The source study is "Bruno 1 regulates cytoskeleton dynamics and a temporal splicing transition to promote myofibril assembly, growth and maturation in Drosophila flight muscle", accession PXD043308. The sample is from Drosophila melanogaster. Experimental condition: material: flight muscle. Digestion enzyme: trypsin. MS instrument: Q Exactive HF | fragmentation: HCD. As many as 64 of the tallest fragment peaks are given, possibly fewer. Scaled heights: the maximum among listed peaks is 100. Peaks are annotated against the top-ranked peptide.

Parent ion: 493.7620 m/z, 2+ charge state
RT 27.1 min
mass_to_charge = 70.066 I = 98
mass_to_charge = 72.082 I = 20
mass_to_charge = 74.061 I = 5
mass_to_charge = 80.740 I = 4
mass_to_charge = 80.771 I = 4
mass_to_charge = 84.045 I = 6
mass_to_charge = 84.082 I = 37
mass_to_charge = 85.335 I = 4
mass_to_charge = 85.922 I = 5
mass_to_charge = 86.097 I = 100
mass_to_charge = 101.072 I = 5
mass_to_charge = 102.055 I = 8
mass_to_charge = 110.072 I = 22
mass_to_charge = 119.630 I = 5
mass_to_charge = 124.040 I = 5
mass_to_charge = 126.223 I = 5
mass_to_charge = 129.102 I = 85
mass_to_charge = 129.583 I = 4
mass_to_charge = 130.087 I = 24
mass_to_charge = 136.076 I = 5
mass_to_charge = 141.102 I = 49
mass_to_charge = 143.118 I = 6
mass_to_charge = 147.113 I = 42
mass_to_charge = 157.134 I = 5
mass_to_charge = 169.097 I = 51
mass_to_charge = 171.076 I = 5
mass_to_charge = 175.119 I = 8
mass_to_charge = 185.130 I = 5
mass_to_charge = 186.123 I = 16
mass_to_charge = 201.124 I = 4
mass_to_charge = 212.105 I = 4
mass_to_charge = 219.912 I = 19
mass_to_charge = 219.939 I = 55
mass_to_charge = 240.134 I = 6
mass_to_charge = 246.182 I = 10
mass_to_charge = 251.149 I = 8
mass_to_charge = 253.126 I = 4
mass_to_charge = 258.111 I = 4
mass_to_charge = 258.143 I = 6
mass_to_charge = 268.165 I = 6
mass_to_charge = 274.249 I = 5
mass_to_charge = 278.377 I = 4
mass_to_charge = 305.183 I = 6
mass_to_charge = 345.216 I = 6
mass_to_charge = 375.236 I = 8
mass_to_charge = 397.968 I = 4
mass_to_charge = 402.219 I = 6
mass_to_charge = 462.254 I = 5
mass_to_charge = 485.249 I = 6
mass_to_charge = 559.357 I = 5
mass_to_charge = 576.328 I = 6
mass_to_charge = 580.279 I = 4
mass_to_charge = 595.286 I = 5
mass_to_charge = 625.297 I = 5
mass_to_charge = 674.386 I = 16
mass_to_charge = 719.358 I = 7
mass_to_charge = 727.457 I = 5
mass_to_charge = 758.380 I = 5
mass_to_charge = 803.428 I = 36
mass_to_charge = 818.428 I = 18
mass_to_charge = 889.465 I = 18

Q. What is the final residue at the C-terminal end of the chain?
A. The residue is lysine (K).

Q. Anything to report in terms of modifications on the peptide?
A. None.

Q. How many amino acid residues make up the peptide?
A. Its length is 9 residues.

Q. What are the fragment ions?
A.
imm. P 70.066
imm. V 72.082
imm. E-H2O 84.045
imm. K-NH3 84.082
imm. Q 101.072
imm. E 102.055
y1-H2O 129.102
y1-NH3 130.087
a2 141.102
y1 147.113
b2 169.097
y2 246.182
b3 268.165
y4 462.254
precursor-NH3++ 485.249
y6 719.358
y7 818.428
y8 889.465

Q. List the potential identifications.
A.
* PAVEQSEVK (secure)